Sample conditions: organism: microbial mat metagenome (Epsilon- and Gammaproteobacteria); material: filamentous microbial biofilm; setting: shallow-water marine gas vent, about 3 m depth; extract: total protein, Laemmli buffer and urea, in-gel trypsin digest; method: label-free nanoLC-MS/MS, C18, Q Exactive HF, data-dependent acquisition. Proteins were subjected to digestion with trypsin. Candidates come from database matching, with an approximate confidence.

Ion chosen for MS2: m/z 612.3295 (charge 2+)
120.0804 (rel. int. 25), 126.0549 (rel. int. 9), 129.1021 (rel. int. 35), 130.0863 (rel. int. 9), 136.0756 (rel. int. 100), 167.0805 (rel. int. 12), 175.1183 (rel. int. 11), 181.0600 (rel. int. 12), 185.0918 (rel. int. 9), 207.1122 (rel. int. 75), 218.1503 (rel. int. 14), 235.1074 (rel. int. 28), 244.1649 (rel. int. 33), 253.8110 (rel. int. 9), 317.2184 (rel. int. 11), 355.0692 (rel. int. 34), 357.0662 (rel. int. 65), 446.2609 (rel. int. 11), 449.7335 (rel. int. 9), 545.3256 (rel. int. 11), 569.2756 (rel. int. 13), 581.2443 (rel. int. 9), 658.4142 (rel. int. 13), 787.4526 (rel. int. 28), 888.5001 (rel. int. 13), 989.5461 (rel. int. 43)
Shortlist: {"AYTTELVEVAK": "confident"}
Molecular formula: C55H90N12O19; Calculated mass: 1222.6445 Da; Explained intensity: 61%; Bond coverage: 8 of 10; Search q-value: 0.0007; Observed mass: 1222.644 Da; Stretches of unproven order: A1-Y2, A10-K11
Assigned peaks:
120.0804 (rel. int. 25) "?", 126.0549 (rel. int. 9) "?", 129.1021 (rel. int. 35) "y1-H2O", 130.0863 (rel. int. 9) "y1-NH3", 136.0756 (rel. int. 100) "Y immonium", 167.0805 (rel. int. 12) "?", 175.1183 (rel. int. 11) "?", 181.0600 (rel. int. 12) "?", 185.0918 (rel. int. 9) "?", 207.1122 (rel. int. 75) "a2", 218.1503 (rel. int. 14) "y2", 235.1074 (rel. int. 28) "b2", 244.1649 (rel. int. 33) "?", 253.8110 (rel. int. 9) "?", 317.2184 (rel. int. 11) "y3", 355.0692 (rel. int. 34) "?", 357.0662 (rel. int. 65) "?", 446.2609 (rel. int. 11) "y4", 449.7335 (rel. int. 9) "?", 545.3256 (rel. int. 11) "y5", 569.2756 (rel. int. 13) "?", 581.2443 (rel. int. 9) "?", 658.4142 (rel. int. 13) "y6", 787.4526 (rel. int. 28) "y7", 888.5001 (rel. int. 13) "y8", 989.5461 (rel. int. 43) "y9"